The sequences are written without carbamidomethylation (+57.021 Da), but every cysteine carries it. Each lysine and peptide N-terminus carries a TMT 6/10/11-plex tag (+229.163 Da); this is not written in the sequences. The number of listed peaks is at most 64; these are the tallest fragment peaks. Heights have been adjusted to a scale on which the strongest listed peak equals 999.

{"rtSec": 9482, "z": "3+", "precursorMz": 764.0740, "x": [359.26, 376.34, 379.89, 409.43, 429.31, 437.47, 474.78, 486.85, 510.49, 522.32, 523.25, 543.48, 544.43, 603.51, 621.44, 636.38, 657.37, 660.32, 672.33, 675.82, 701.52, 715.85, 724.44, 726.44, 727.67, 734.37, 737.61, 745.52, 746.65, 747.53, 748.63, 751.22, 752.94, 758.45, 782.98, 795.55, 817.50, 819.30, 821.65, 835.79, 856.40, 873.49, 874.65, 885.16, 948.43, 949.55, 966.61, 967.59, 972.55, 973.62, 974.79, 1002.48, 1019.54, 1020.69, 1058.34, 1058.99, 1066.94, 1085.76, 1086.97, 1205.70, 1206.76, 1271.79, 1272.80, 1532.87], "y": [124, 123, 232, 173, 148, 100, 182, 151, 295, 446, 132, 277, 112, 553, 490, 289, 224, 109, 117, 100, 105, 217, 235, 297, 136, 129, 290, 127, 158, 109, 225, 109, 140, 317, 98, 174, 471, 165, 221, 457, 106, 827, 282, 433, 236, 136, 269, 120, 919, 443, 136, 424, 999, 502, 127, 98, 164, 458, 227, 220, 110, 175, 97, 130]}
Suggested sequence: LNSLCMAWLVDHVYAIR (99%)
Modified residues: only the fixed ones; Precursor error: +1.6 ppm; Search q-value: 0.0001; Measured neutral mass: 2289.200 Da; Order taken from the database: L1-L4, A15-R17
Identified fragments: 1019.54 [b7]; 972.55 [y8]; 873.49 [y7]; 603.51 [b8^2]; 1020.69 [b7 iso1]; 621.44 [y5]; 817.50 [b5 or y13^2]; 1085.76 [y9]; 835.79 [b12^2]; 522.32 [y4]; 973.62 [y8 iso1]; 885.16 [b13^2]; 1002.48 [b15^2 or b7-NH3]; 758.45 [y6]; 510.49 [b7^2]; 737.61 [y12^2]; 636.38 [y10^2]; 874.65 [y7 iso1]; 543.48 [y9^2]; 966.61 [b14^2]; 948.43 [b6]; 379.89 [y6^2]; 657.37 [b4]; 1205.70 [b8]; 1271.79 [y10]; 409.43 [b5^2]; 486.85 [y8^2]; 429.31 [a2]; 949.55 [b6 iso1]; 523.25 [y4 iso1]; 1532.87 [b11]; 359.26 [y3]; 672.33 [y11^2]; 1206.76 [b8 iso1]; 660.32 [b9^2]; 437.47 [y7^2]; 1272.80 [y10 iso1]

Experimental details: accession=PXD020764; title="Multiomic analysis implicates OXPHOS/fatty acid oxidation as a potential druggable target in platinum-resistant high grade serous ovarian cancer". The biological source of the sample is Homo sapiens. Sample conditions: material: cells; health: high grade serous ovarian cancer; extract: acetyl-lysine peptide enrichment (acetylome); multiplexed conditions: cell line pairs (platinum-sensitive and resistant), carboplatin 8 h, 24 h or vehicle, plus bridge channel. Digestion protease: trypsin. MS/MS on Orbitrap Fusion, fragmentation by CID. The fragment scans are low resolution (about ±0.5 m/z).